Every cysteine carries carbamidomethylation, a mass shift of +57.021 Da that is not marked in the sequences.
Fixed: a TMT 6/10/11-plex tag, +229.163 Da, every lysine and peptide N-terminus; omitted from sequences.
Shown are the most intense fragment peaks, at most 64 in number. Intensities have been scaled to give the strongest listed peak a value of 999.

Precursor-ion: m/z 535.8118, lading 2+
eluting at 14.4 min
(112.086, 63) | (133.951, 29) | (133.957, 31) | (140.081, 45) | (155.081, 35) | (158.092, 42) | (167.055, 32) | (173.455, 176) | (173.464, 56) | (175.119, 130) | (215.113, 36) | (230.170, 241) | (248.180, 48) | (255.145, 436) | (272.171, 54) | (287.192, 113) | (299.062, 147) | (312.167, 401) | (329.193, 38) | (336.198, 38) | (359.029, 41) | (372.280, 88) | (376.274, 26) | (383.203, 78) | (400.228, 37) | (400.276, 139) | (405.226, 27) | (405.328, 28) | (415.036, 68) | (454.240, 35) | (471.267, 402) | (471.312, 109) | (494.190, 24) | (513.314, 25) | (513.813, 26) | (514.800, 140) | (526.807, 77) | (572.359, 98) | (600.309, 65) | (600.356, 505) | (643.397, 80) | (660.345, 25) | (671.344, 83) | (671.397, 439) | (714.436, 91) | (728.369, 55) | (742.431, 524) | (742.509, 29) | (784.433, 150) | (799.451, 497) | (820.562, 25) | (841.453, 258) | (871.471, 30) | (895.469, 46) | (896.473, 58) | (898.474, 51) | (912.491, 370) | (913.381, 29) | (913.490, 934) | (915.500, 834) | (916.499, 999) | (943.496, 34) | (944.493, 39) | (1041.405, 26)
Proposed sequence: GLAEAAGPR
Probability: 0.99
PTMs: only the fixed ones
Chemical formula: C43[13C]4H80N13[15N]O14
Calculated mass: 1069.6083 Da
Mass error: +0.7 ppm
Share of listed intensity explained: 51%
Cleavages seen: 8 of 8
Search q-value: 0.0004
Protein: Membrane protein FAM174A (FAM174A, Q8TBP5)
Residues: 69-77
Taxon: Homo sapiens
Order not shown by the fragments: none
Fragment annotation:
m/z 112.086: Imm-R-NH3
m/z 155.081: GP internal
m/z 158.092: y1-NH3+
m/z 175.119: y1+
m/z 230.170: whole tag
m/z 255.145: y2-NH3+
m/z 272.171: y2+
m/z 287.192: b1+
m/z 312.167: y3-NH3+
m/z 329.193: y3+
m/z 372.280: a2+
m/z 383.203: y4-NH3+
m/z 400.228: y4+
m/z 400.276: b2+
m/z 454.240: y5-NH3+
m/z 471.267: y5+
m/z 471.312: b3+
m/z 526.807: p-H2O++
m/z 572.359: a4+
m/z 600.309: y6+
m/z 600.356: b4+
m/z 643.397: a5+
m/z 671.344: y7+
m/z 671.397: b5+
m/z 714.436: a6+
m/z 742.431: b6+
m/z 784.433: y8+
m/z 799.451: b7+

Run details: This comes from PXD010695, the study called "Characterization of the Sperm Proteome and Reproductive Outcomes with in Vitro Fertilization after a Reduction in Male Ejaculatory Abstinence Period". Sample source (organism): Homo sapiens. Sample conditions: material: sperm from semen; clinical group: normal. Proteins were digested with trypsin. Acquired on Orbitrap Fusion with HCD.